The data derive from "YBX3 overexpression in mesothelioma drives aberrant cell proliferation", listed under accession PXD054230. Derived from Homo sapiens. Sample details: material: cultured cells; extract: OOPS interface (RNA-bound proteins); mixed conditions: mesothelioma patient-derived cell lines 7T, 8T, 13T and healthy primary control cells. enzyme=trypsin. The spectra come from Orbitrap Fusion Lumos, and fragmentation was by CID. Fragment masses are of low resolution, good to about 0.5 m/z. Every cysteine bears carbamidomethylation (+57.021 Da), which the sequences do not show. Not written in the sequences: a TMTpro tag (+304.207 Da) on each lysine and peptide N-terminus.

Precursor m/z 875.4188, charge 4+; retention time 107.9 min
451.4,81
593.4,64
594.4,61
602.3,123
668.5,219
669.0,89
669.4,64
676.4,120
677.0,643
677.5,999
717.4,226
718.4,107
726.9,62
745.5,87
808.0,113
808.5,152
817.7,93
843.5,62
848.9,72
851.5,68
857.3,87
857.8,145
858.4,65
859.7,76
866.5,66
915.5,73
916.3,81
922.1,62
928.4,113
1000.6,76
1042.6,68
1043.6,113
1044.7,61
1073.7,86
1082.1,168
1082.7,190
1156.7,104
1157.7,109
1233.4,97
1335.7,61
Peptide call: STFFNVLTNSQASAENFPFCTIDPNESR picked at isotope +1 (prob. 0.60); another sequence or form (prob. 0.40)
Fragment annotation: {"y6": 717.4, "y11^2+": 668.5, "b17^2+": 1082.1, "y5": 602.3, "b12^2+": 808.0, "y6 iso1": 718.4, "b5^2+": 451.4, "b6": 1000.6, "b13^2+": 851.5, "y11": 1335.7}